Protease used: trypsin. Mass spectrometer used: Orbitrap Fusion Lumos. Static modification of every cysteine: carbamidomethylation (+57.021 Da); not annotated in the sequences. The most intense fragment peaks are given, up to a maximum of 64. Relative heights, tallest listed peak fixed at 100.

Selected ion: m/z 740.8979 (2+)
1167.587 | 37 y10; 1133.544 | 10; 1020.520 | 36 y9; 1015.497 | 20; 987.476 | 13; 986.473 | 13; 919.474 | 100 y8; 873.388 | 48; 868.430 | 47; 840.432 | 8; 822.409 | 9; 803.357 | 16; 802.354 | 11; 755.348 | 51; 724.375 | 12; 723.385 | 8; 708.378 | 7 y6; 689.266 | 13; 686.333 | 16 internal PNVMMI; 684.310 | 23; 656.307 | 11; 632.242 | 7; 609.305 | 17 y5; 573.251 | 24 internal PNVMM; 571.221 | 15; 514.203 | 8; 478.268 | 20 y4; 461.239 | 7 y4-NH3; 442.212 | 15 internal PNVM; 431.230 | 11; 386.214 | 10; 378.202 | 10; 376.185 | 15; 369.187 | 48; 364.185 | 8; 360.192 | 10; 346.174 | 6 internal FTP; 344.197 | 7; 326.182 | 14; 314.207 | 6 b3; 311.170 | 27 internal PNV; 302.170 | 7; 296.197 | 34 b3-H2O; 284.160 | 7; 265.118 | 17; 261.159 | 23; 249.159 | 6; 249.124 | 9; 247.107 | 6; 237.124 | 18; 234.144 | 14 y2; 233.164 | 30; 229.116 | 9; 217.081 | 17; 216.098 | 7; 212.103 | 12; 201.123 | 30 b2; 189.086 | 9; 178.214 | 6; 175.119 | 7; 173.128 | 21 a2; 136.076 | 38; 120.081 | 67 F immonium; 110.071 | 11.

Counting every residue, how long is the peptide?
The peptide is 13 residues long.

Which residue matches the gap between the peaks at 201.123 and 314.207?
A residue mass of 113.084, that of leucine or isoleucine (L/I), matches the observed gap of 113.084.

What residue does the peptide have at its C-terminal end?
Lysine, i.e. K.

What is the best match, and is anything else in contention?
LSIFTPNVMMISK, high

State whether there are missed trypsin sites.
No site was missed.

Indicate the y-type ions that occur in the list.
y2, y4, y5, y6, y8, y9 and y10.